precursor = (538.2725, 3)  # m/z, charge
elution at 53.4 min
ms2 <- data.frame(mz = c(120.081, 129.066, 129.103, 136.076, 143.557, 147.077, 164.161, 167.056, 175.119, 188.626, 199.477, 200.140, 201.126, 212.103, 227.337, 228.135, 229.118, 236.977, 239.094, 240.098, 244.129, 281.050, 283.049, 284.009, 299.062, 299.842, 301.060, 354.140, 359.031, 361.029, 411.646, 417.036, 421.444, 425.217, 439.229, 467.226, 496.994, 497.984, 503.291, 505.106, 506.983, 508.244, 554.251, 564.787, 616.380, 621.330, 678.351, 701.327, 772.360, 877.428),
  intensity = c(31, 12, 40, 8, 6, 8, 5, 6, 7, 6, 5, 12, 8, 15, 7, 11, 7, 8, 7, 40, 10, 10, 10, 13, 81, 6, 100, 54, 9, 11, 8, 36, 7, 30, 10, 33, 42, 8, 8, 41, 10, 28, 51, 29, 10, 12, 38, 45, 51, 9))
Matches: {"EQNLLDKAFESYR": 0.99}
Molecular formula: C71H109N19O24
Explained intensity: 47%
Organism: Homo sapiens
Residues whose order the peaks leave open: E1-Q2, D6-K7, S11-Y12
Peak identities: 175.119 = y1; 425.217 = y3; 554.251 = y4; 701.327 = y5; 772.360 = y6; 508.244 = y8^2+; 564.787 = y9^2+; 621.330 = y10^2+; 678.351 = y11^2+; 240.098 = b2-H2O; 354.140 = b3-H2O; 467.226 = b4-H2O; 200.140 = internal KA; 228.135 = internal NL; 229.118 = internal LD; 244.129 = internal DK; 120.081 = Imm-F; 136.076 = Imm-Y

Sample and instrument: The sample was sourced from Homo sapiens. The digest was prepared with trypsin. Fragmentation type: HCD.